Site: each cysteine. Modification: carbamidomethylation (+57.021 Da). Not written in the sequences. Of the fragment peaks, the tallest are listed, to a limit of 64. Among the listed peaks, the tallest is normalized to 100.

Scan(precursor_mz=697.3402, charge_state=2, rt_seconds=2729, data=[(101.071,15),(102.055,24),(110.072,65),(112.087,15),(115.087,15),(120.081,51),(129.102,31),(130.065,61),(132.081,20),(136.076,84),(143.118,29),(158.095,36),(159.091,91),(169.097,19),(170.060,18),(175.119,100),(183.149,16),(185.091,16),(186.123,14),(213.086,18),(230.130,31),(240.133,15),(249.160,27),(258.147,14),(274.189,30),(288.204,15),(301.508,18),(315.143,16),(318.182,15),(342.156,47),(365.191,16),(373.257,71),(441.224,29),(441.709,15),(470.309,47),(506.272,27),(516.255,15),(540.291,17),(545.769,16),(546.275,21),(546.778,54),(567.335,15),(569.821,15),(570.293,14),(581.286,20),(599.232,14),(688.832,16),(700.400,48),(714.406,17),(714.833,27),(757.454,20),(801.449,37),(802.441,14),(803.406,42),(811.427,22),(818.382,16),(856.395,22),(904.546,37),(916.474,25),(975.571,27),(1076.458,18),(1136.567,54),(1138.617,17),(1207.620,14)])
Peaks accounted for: 175.119 y1; 274.189 y2; 700.400 y6; 801.449 y7; 916.474 y8; 1136.567 y10; 315.143 b3; 158.095 y1-NH3; 230.130 a2; 688.832 precursor-NH3++; 102.055 immonium E; 112.087 immonium R-NH3; 136.076 immonium Y; 159.091 immonium W
ID: WAGYDTPSLEVR
P(correct): 0.99
Other possibilities: nothing close
Formula: C63H92N16O20
Monoisotopic mass: 1392.6674 Da
Mass error: -1.1 ppm
Matched intensity: 33%
Bonds covered: 7 of 11
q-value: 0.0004
Protein: PAC2 family protein (OGH68_08600, A0ABY6I5M4)
Organism: Streptomyces peucetius
Measured neutral mass: 1392.666 Da

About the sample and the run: The material is from Streptomyces peucetius subsp. caesius. The protease here was trypsin. Mass spectrometer Q Exactive HF, fragmentation HCD.